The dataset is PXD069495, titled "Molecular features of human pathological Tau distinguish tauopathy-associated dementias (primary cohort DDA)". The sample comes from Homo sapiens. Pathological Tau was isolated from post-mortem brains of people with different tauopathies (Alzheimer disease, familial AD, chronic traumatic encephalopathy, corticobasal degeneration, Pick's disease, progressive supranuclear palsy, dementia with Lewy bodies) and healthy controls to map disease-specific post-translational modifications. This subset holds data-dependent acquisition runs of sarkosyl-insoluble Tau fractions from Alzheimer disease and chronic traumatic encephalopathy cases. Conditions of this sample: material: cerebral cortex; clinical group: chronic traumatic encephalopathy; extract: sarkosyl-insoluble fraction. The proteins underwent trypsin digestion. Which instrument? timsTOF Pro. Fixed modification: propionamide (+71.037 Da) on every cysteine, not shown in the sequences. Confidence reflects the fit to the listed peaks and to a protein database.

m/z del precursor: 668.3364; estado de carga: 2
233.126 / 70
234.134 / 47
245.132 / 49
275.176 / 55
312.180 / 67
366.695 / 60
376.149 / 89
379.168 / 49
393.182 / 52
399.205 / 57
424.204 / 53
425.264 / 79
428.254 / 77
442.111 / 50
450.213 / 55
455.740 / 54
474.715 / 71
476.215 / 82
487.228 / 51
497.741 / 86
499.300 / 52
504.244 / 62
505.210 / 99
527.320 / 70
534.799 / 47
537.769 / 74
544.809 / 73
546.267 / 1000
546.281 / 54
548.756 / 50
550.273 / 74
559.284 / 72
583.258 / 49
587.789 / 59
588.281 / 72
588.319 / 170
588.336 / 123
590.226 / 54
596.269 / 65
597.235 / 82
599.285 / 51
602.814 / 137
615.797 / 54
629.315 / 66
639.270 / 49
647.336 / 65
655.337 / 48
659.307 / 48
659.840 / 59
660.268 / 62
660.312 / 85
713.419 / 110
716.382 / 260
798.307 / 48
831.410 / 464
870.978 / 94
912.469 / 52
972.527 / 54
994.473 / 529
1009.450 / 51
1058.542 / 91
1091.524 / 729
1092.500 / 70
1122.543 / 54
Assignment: MLPYDQYLHR
Certainty: 0.99
Formula: C61H90N16O16S | Precursor mass error: +10.6 ppm | Matched intensity: 53% | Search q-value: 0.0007 | Protein match: Glucose-6-phosphate isomerase (GPI, P06744) | Position in protein: 338-347 | Protein's organism: Homo sapiens | Measured neutral mass: 1334.658 Da | Peptide ends: one end was not made by the enzyme
Assignments:
m/z 312.180: y_2
m/z 425.264: y_3
m/z 588.319: y_4
m/z 716.382: y_5
m/z 831.410: y_6
m/z 994.473: y_7
m/z 497.741: y_7^2+
m/z 1091.524: y_8
m/z 546.267: y_8^2+
m/z 602.814: y_9^2+
m/z 245.132: b_2
m/z 487.228: b_4-H2O
m/z 376.149: PYD internal